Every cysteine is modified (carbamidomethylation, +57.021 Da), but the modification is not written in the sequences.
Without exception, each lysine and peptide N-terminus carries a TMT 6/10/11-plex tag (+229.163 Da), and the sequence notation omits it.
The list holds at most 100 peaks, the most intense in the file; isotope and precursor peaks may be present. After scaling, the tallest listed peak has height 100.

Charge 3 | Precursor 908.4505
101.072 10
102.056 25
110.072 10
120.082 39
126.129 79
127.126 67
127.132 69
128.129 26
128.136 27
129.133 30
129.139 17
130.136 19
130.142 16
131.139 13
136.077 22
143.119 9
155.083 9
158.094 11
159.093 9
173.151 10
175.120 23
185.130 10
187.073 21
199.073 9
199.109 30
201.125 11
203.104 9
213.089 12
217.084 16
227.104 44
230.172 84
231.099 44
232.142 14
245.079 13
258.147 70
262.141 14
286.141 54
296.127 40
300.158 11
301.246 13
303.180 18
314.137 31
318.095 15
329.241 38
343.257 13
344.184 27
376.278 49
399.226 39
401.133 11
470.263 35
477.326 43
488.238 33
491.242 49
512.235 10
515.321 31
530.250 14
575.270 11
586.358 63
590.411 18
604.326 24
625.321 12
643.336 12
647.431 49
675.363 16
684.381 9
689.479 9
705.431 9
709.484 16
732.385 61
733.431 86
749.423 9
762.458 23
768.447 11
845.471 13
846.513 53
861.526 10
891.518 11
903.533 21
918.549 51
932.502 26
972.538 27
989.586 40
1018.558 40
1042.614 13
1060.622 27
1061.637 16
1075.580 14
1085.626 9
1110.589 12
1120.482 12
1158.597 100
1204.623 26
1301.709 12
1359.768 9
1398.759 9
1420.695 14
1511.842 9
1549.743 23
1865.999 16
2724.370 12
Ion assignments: 733.431: b4, 230.172: whole tag, 126.129: tag reporter, 258.147: internal-SLG, 127.132: tag reporter, 127.126: tag reporter, 586.358: b3, 732.385: y8, 286.141: internal-LGD, 846.513: b5, 491.242: y5, 1018.558: b7, 120.082: immonium F, 329.241: b1, 515.321: b2, 129.133: tag reporter, 128.136: tag reporter, 1204.623: b9, 128.129: tag reporter, 932.502: y10, 102.056: immonium E, 604.326: y6, 175.120: y1, 1549.743: b12, 903.533: b6, 130.136: tag reporter, 303.180: y3, 129.139: tag reporter, 130.142: tag reporter, 675.363: y7, 232.142: y2, 1420.695: b11, 1075.580: b8, 131.139: tag reporter, 301.246: a1, 845.471: y9, 158.094: y1-17, 159.093: immonium W, 705.431: a4
Top candidate: VWAFLGDGETDEP[Oxidation]ESLGAIGMAGR (90%)
Modified residues: oxidation on P13
Elemental formula: C116[13C]4H184N29[15N]O40S
Precursor mass error: +6.8 ppm
Source protein: Pyruvate dehydrogenase E1 component (pdhA, Q59097)
Taxon: Cupriavidus necator
Order not shown by the fragments: T10-D11, P13-E14, G20-M21

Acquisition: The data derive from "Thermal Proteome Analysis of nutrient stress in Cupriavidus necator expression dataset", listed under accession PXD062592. The origin of the sample is Cupriavidus necator H16. Recorded for this sample: strain: H16; material: cells. Protease for the digest: trypsin. The mass spectrometer used for acquisition was Q Exactive. These are deconvoluted peaks, so an ion of higher charge, the precursor included, can appear at its 1+ m/z.